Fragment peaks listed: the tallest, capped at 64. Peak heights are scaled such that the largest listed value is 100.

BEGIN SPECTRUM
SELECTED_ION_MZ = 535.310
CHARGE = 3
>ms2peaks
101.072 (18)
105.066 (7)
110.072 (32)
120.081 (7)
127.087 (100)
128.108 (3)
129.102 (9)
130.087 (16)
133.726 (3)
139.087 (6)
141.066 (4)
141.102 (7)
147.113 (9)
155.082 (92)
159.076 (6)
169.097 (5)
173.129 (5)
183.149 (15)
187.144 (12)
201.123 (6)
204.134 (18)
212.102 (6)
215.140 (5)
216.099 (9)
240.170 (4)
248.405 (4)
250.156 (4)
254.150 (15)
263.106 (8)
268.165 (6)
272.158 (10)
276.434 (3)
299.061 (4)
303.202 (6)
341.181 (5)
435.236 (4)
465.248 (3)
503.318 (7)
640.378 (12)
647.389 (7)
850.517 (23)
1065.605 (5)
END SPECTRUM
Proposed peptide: none found

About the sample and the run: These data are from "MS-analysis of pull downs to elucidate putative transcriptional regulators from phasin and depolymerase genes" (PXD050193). Organism of origin: Cupriavidus necator H16. Sample conditions: strain: Re2058/pCB113 (derived from H16); material: promoter pull-down eluate from crude protein extract; medium: mineral salts medium with canola oil and urea; treatment: promoter DNA pull-down. Protease: trypsin. Spectrometer: Q Exactive HF. Fragment peaks have been charge-reduced to 1+ wherever their charge could be determined.